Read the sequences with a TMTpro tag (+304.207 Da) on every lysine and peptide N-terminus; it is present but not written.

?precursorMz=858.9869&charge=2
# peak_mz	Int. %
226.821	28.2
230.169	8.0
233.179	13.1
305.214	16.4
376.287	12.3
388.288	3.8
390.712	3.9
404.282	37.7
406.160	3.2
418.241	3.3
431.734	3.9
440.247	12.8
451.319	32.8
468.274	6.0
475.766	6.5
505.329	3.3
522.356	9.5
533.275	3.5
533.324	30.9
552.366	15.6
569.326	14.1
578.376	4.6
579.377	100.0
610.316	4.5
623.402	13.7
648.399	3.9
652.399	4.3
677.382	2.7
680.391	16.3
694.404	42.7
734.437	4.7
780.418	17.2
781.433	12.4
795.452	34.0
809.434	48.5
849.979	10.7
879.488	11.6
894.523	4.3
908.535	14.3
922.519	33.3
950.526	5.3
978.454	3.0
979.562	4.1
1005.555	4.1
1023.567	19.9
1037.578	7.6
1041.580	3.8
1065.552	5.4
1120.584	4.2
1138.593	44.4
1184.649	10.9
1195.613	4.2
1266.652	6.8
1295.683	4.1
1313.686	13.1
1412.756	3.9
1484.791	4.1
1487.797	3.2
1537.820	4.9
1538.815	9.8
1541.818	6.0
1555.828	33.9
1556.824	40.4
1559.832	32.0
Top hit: VEFEITN(deam)GAK (prob. 0.99)
Calculated mass: 1715.9591 Da; Error: +0.1 ppm; Intensity explained: 62%; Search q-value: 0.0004; Observed mass: 1715.959 Da
Peak annotations: 451.319 y1, 522.356 y2, 579.377 y3, 694.404 y4, 795.452 y5, 908.535 y6, 1037.578 y7, 1184.649 y8, 1313.686 y9, 404.282 b1, 533.324 b2, 680.391 b3, 809.434 b4, 922.519 b5, 1023.567 b6, 1138.593 b7, 1195.613 b8, 1266.652 b9, 677.382 y4-NH3, 1295.683 y9-H2O, 1005.555 b6-H2O, 1120.584 b7-H2O, 376.287 a1, 505.329 a2, 652.399 a3, 894.523 a5, 849.979 p-H2O++, 406.160 int EFE, 305.214 whole tag

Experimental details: Proteins were proteolysed with trypsin. Instrument: Orbitrap Fusion Lumos.